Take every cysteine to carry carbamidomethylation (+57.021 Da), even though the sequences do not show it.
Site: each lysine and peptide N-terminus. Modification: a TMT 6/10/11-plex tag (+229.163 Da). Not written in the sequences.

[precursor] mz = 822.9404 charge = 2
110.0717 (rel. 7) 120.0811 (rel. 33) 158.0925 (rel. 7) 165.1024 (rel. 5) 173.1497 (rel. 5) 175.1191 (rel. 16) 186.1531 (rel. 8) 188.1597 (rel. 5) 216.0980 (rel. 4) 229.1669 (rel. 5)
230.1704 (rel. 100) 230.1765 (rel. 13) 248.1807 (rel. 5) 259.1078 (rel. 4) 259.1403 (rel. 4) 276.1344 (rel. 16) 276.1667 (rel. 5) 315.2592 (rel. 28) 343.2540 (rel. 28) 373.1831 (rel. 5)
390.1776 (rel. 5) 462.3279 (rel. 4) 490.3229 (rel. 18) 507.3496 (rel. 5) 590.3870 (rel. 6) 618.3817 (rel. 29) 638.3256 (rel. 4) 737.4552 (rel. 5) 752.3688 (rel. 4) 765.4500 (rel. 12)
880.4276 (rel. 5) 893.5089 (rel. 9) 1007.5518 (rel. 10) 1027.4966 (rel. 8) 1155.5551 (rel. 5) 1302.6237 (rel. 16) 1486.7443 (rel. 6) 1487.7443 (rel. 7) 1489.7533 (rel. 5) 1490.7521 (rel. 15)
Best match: IFQFQNFTNTR (confident, 99%)
Mass error: +2.4 ppm
Share of listed intensity explained: 80%
Cleavages seen: 8 of 10
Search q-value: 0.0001
What each peak is:
110.0717 (rel. 7)[none] 120.0811 (rel. 33)[Imm-F] 158.0925 (rel. 7)[y1-NH3] 165.1024 (rel. 5)[none] 173.1497 (rel. 5)[none] 175.1191 (rel. 16)[y1] 186.1531 (rel. 8)[none] 188.1597 (rel. 5)[none] 216.0980 (rel. 4)[int. TN] 229.1669 (rel. 5)[none]
230.1704 (rel. 100)[whole tag] 230.1765 (rel. 13)[none] 248.1807 (rel. 5)[none] 259.1078 (rel. 4)[none] 259.1403 (rel. 4)[y2-NH3] 276.1344 (rel. 16)[int. FQ] 276.1667 (rel. 5)[y2] 315.2592 (rel. 28)[a1] 343.2540 (rel. 28)[b1] 373.1831 (rel. 5)[y3-NH3]
390.1776 (rel. 5)[int. FQN] 462.3279 (rel. 4)[a2] 490.3229 (rel. 18)[b2] 507.3496 (rel. 5)[none] 590.3870 (rel. 6)[a3] 618.3817 (rel. 29)[b3] 638.3256 (rel. 4)[y5] 737.4552 (rel. 5)[a4] 752.3688 (rel. 4)[y6] 765.4500 (rel. 12)[b4]
880.4276 (rel. 5)[y7] 893.5089 (rel. 9)[b5] 1007.5518 (rel. 10)[b6] 1027.4966 (rel. 8)[y8] 1155.5551 (rel. 5)[y9] 1302.6237 (rel. 16)[y10] 1486.7443 (rel. 6)[none] 1487.7443 (rel. 7)[none] 1489.7533 (rel. 5)[none] 1490.7521 (rel. 15)[none]

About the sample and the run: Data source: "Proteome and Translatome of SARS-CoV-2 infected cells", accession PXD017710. In terms of species, the sample is from Homo sapiens. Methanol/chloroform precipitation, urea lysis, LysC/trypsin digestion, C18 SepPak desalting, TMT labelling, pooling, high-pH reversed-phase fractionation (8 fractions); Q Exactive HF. The sample: run type: fraction series; material: cells; fraction: 8. Digest: trypsin. Spectra were acquired by HCD fragmentation; the instrument was Q Exactive HF.